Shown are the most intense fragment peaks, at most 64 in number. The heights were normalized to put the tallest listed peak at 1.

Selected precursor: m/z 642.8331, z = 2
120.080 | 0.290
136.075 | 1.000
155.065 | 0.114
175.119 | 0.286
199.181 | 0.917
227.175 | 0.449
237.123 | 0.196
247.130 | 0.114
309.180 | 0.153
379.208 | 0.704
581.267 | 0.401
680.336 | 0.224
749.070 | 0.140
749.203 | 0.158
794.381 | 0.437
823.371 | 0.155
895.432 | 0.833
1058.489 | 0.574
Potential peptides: {"ILYTNVSDFGR": "very high"}
Theoretical neutral mass: 1283.6510 Da | Intensity explained: 86% | Backbone bonds with an ion: 7 of 10 | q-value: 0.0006 | Protein: Clathrin heavy chain (PTSG_02909, F2U3P4) | Location: 1214-1224 | Taxon: Salpingoeca rosetta | Observed mass: 1283.652 Da
Matched peaks: 120.080 imm F, 136.075 imm Y, 175.119 y1, 199.181 a2, 227.175 b2, 379.208 y3, 581.267 y5, 680.336 y6, 794.381 y7, 895.432 y8, 1058.489 y9

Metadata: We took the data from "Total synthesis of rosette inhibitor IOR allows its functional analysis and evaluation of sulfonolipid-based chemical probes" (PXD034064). Protease for the digest: trypsin.